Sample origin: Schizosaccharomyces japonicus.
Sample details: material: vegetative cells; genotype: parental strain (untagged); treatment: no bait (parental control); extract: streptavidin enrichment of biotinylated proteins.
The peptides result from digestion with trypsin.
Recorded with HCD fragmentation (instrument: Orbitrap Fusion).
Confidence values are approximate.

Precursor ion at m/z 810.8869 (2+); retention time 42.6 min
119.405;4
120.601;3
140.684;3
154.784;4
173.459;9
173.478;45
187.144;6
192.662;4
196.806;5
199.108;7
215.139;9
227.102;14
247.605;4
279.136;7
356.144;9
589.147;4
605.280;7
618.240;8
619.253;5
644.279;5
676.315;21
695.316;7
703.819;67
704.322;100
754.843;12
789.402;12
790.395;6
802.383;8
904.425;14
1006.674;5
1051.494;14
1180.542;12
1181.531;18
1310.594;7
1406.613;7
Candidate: ITPEEFDIAAEEEK
Probability correct: 99%
Lower-ranked matches: none found
Calculated monoisotopic mass: 1619.7566 Da | Precursor error: +1.6 ppm | Explained intensity: 59% | Backbone bonds with an ion: 7 of 13 | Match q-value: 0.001 | From protein: Adenylosuccinate lyase (ade8, B6K1C5) | Location: 66-79 | Species: Schizosaccharomyces japonicus | Observed mass: 1619.759 Da
Labelled peaks: a2 (187.14); b2 (215.14); internal-PEE (356.14); y5 (605.28); internal-PEEFD (618.24); y6 (676.32); y12^2 (703.82); y12^2+i (704.32); y7 (789.40); y8 (904.43); y9 (1051.49); y10 (1180.54)